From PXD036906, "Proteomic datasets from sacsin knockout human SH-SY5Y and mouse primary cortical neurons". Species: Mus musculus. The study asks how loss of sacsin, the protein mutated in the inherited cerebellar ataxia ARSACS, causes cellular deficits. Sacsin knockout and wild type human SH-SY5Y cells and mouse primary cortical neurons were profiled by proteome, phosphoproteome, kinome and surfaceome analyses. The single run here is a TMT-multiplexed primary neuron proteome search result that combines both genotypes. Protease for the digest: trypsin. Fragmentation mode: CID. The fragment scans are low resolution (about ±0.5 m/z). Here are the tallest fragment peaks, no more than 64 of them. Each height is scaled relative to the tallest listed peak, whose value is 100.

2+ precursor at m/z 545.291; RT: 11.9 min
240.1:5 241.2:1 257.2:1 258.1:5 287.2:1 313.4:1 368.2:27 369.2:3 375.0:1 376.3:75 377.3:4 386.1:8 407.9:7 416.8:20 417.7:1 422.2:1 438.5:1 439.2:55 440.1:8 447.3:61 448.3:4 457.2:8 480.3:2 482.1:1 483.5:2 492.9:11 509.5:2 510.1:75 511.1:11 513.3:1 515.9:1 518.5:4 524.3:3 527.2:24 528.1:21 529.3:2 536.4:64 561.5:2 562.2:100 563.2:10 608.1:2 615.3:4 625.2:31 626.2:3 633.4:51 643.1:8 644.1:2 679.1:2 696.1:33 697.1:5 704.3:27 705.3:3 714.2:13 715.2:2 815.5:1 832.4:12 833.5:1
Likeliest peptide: EQQAADAK(tmt)
Est. probability: 99%
PTMs: a TMT 6/10/11-plex tag on K8; Molecular formula: C42[13C]4H77N12[15N]O17; Monoisotopic mass: 1088.5665 Da; Matched intensity: 84%; Backbone bonds with an ion: 6 of 7; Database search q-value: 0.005; From protein: ADP-ribosylation factor GTPase-activating protein 2 (Arfgap2, Q99K28); Location: 255-262; Protein's organism: Mus musculus; Precursor neutral mass: 1088.567 Da
Peak identities: b(2)-H2O at 240.1; b(2) at 258.1; b(3)-H2O at 368.2; y(1) at 376.3; y(1) isotope at 377.3; b(3) at 386.1; y(6)^2+ at 416.8; b(4)-H2O at 439.2; y(2) at 447.3; y(2) isotope at 448.3; b(4) at 457.2; b(5)-H2O at 510.1; parent-H2O^2+ at 536.4; y(3) at 562.2; y(3) isotope at 563.2; b(6)-H2O at 625.2; y(4) at 633.4; b(6) at 643.1; b(6) isotope at 644.1; b(7)-H2O at 696.1; y(5) at 704.3; y(5) isotope at 705.3; b(7) at 714.2; b(7) isotope at 715.2; y(6) at 832.4; y(6) isotope at 833.5